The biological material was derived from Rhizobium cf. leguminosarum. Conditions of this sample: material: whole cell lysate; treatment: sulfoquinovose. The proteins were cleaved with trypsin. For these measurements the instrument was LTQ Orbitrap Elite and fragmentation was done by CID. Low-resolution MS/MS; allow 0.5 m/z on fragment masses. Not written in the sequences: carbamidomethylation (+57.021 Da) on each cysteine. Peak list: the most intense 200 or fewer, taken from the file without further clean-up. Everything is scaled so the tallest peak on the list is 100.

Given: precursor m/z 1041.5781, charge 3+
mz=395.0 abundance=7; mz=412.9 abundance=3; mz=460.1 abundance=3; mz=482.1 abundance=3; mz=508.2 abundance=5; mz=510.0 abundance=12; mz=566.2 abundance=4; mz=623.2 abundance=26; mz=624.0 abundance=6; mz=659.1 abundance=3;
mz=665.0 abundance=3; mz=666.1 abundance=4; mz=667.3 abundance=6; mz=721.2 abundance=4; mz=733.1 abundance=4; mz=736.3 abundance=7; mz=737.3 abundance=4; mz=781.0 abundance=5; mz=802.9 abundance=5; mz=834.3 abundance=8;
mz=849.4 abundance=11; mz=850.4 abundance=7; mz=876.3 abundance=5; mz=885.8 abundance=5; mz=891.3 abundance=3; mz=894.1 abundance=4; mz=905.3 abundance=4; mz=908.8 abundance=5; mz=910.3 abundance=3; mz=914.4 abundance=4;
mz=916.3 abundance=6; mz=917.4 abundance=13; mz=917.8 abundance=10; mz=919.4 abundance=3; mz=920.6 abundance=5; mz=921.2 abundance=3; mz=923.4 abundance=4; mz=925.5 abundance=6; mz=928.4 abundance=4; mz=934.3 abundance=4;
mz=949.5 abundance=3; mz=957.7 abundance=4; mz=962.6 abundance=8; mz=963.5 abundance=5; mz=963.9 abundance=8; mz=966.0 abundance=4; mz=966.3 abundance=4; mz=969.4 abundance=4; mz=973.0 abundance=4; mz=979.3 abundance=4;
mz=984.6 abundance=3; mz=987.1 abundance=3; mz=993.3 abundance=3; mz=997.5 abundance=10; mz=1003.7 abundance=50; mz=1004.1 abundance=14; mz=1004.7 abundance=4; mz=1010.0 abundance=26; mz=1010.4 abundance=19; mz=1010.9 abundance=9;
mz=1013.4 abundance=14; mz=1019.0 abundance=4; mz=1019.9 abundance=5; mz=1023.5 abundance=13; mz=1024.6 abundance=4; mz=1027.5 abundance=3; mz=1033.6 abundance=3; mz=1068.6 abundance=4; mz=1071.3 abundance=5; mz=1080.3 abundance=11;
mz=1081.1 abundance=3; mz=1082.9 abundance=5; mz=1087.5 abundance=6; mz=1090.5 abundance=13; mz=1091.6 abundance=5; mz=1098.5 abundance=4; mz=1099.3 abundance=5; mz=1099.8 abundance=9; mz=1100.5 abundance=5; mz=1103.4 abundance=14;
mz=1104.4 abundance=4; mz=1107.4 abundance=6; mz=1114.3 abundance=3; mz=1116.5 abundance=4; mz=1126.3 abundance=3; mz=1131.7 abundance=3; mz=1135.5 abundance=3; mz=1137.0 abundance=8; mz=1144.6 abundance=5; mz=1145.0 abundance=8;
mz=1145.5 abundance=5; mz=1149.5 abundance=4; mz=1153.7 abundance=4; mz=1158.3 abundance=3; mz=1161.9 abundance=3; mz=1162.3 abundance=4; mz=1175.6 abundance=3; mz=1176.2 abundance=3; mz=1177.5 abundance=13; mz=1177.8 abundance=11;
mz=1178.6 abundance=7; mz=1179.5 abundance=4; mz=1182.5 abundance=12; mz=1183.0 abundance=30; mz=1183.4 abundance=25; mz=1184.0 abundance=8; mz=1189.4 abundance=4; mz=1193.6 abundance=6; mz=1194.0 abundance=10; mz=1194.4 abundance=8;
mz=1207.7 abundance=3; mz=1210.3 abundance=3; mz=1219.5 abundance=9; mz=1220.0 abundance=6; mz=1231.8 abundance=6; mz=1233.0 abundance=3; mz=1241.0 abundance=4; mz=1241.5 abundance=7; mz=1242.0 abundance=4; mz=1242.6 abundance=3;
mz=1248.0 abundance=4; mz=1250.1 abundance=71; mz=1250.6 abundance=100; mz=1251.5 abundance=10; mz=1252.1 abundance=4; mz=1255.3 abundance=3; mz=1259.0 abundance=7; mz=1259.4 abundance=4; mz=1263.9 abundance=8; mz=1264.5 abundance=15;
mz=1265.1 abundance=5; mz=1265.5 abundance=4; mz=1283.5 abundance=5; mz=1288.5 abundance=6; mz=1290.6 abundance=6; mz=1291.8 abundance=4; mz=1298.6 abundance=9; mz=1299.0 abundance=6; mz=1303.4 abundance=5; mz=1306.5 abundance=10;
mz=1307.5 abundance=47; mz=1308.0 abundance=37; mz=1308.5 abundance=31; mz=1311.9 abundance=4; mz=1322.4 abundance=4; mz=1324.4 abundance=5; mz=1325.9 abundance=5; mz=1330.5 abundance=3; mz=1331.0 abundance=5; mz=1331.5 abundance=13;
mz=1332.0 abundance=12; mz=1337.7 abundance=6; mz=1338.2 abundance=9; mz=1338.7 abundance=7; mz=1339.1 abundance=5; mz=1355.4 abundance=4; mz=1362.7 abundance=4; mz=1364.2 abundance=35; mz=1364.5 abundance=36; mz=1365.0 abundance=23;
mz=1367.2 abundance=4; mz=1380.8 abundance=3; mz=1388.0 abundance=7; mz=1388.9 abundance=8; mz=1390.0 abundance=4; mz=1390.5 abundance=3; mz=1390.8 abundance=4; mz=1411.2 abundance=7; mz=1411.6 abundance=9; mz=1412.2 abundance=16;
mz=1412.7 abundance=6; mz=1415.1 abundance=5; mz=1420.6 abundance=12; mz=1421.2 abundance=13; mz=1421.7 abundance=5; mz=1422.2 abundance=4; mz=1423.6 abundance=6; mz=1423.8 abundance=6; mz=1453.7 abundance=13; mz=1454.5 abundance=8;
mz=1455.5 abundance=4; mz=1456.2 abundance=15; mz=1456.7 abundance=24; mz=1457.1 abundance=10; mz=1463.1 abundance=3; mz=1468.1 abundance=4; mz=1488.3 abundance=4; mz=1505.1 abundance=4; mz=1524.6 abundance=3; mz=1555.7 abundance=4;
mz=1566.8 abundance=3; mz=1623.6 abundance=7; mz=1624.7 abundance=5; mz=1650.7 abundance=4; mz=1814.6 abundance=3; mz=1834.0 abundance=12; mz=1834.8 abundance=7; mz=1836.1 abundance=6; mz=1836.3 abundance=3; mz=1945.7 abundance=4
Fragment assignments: [(460.1, "y4+"), (736.3, "y6+ +LY"), (849.4, "y7+ +L"), (962.6, "y8+ +I"), (1090.5, "y10+ +GA"), (1177.5, "y11+ +S"), (1306.5, "y12+ +E"), (1453.7, "y13+ +F"), (1566.8, "y14+ +L"), (1834.0, "y17+ +PIG"), (917.4, "y17++"), (1010.0, "y19++ +GK"), (1145.0, "y22++ +GPD"), (1307.5, "y25++ +DPN"), (1364.5, "y26++ +I"), (1421.2, "y27++ +I"), (1456.7, "y28++ +A"), (1003.7, "y29+++ +P"), (508.2, "b5+"), (834.3, "b8+ +DPN"), (891.3, "b9+ +G"), (1103.4, "b11+ +PD"), (1555.7, "b16+"), (1080.3, "b22++"), (1194.0, "b24++ +IL"), (1331.5, "b26++ +LY"), (1298.6, "y25-H2O++"), (1411.6, "y27-H2O++"), (963.9, "b19-H2O++"), (623.2, "y5+ or b6+"), (1250.1, "y24++ or b25++"), (737.3, "y6+ isotope"), (850.4, "y7+ isotope"), (963.5, "y8+ isotope"), (1091.6, "y10+ isotope"), (1104.4, "b11+ isotope"), (1454.5, "y13+ isotope"), (1834.8, "y17+ isotope")]
Peptide call: IPAIIDPNGPDGKPIGLFESGAILLYLAEK selected as M+1 (probable)
Elemental formula: C146H233N33O42; Calculated monoisotopic mass: 3120.7111 Da; Matched intensity: 32%; Cleavages seen: 18 of 29; Observed mass: 3121.712 Da (M+1 peak); Order taken from the database: D6-N8, P10-D11, G12-K13, P14-G16, G21-A22, L25-Y26, L27-K30